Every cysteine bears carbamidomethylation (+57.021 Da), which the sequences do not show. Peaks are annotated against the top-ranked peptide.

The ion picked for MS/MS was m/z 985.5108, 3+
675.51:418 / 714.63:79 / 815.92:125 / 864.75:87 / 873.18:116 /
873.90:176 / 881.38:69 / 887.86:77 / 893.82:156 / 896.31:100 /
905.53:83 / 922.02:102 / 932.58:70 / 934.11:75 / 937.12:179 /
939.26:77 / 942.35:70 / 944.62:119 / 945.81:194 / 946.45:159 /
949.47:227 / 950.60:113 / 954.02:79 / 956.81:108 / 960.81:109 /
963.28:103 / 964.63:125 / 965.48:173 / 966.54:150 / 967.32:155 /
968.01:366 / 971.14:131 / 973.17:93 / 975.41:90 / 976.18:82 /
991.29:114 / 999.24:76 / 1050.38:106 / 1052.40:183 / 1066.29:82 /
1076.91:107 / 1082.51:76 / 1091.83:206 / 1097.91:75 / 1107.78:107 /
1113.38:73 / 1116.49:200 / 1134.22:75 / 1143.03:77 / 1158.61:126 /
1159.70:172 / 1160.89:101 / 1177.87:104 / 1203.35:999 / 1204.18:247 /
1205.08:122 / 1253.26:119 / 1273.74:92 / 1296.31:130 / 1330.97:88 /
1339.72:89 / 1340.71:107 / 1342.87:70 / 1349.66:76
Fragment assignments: 1349.66 -> y12; 675.51 -> y12^2+; 815.92 -> y15^2+; 873.18 -> y17^2+; 937.12 -> y18^2+; 1052.40 -> y20^2+; 1203.35 -> y23^2+; 1296.31 -> y25^2+; 1339.72 -> y26^2+; 1082.51 -> b10; 968.01 -> b19^2+
Call: YLSSVSSQETQGGPLAPMTGTIEKVFVK
Confidence in the match: 90%
Alternatives: none
Matched intensity: 31%
Backbone bonds with an ion: 9 of 27
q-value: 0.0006
Organism: Homo sapiens
Measured neutral mass: 2953.511 Da
Order not fixed by the main ion series: Y1-L2, S4-V5, S6-Q8, E9-T10, P14-A16, P17-T19, G20-K28

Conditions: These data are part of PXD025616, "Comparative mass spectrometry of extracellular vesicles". Organisms in this study: Homo sapiens and Mus musculus. Experimental condition: treatment: ITGAV immunoprecipitation; extract: anti-ITGAV pull-down with streptavidin magnetic beads. Cleavage enzyme: trypsin. Fragmentation by CID; spectra measured on Orbitrap Fusion Lumos. Expect fragment mass errors of up to 0.5 m/z.